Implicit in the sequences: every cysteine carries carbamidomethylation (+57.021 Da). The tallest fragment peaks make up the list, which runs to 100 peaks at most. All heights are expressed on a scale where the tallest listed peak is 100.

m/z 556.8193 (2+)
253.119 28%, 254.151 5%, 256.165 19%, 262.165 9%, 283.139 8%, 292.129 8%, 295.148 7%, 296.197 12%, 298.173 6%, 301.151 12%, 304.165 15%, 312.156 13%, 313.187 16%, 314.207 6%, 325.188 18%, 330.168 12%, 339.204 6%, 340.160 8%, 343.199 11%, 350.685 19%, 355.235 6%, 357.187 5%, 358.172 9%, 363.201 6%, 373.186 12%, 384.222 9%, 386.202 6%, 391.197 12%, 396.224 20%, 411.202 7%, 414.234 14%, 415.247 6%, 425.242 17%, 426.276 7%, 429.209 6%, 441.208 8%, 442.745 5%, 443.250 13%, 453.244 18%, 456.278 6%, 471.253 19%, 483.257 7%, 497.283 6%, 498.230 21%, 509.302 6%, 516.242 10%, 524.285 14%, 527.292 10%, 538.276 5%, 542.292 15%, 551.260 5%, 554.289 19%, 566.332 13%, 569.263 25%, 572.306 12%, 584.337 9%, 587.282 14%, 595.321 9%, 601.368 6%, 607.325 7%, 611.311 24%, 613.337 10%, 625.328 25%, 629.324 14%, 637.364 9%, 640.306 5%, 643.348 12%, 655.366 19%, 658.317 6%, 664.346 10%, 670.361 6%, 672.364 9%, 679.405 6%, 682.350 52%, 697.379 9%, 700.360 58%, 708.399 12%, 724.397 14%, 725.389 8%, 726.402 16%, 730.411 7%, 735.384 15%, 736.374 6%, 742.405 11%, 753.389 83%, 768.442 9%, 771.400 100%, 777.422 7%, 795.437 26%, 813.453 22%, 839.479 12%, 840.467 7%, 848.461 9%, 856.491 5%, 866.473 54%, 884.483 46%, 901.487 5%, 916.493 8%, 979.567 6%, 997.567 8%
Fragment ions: 256.165 = b(3)+ +ALA | 343.199 = b(4)+ +S | 414.234 = b(5)+ +A | 471.253 = b(6)+ +G | 572.306 = b(7)+ +T | 643.348 = b(8)+ +A | 700.360 = b(9)+ +G | 771.400 = b(10)+ +A | 884.483 = b(11)+ +L | 997.567 = b(12)+ +L | 325.188 = b(4)-H2O+ | 396.224 = b(5)-H2O+ | 453.244 = b(6)-H2O+ | 554.289 = b(7)-H2O+ | 625.328 = b(8)-H2O+ | 682.350 = b(9)-H2O+ | 753.389 = b(10)-H2O+ | 866.473 = b(11)-H2O+ | 979.567 = b(12)-H2O+ | 672.364 = a(9)+ | 856.491 = a(11)+ | 301.151 = internal AGTA | 313.187 = internal AGAL | 355.235 = internal GALL
Peptide candidates: {"ALASAGTAGALLP": "secure, 99%"}
Modifications: none
Elemental formula: C49H85N13O16
Calculated monoisotopic mass: 1111.6237 Da
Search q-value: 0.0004
Termini: one end was not made by the enzyme

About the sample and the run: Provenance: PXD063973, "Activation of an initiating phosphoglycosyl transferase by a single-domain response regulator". The biological material was derived from Myxococcus xanthus DK 1622. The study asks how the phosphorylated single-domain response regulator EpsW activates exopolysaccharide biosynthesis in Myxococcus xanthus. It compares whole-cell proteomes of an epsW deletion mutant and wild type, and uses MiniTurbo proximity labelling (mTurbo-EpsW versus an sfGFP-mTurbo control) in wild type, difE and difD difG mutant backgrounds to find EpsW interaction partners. The sample: strain: DK1622 background; material: cells. Proteins were cut into peptides with trypsin. Which instrument and fragmentation? Orbitrap Exploris 480 and HCD.